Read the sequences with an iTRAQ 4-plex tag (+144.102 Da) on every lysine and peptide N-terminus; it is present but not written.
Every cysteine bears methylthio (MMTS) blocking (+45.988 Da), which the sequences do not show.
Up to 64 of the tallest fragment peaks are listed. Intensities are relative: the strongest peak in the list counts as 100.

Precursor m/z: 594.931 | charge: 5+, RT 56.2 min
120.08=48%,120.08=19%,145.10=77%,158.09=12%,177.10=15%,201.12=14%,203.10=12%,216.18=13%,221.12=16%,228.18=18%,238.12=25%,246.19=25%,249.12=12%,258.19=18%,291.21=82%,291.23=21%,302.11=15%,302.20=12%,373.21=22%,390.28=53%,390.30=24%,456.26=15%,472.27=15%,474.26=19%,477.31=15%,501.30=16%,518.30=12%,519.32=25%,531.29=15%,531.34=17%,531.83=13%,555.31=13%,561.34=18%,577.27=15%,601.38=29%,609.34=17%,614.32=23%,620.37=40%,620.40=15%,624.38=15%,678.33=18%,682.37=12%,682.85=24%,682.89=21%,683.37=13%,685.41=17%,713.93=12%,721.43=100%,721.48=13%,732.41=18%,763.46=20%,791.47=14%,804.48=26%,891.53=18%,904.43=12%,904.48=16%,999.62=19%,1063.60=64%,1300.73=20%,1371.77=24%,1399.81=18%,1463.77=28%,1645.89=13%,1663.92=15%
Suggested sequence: VETGM(ox)IKPGM(ox)VVTFAPTGLTTEVK
Probability correct: 99%
PTMs: oxidation on M5 and oxidation on M10
Theoretical neutral mass: 2969.6183 Da
Explained intensity: 36%
Backbone bonds with an ion: 13 of 23
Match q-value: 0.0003
Order taken from the database: V1-T3, I6-K7, P8-G9, V12-T13, F14-T17, G18-L19, V23-K24
What each peak is:
390.28 → y2
519.32 → y3
620.37 → y4
721.43 → y5
891.53 → y7
474.26 → b3
531.29 → b4
678.33 → b5
1063.60 → b7
609.34 → b9^2
682.85 → b10^2
1463.77 → b11
1663.92 → b13
456.26 → b3-H2O
1645.89 → b13-H2O
216.18 → a1
373.21 → int TGLT
120.08 → immonium F

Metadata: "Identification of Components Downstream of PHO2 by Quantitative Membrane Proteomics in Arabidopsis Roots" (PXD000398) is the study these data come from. Taxonomy: Arabidopsis thaliana. The study searched for proteins downstream of the ubiquitin-conjugating enzyme PHO2 in Arabidopsis roots. It used iTRAQ-labelled quantitative membrane proteomics, comparing wild type and the pho2 mutant under two phosphate growth conditions, with SCX-fractionated replicate sets. Enzyme used for proteolysis: trypsin. MS instrument: TripleTOF 5600.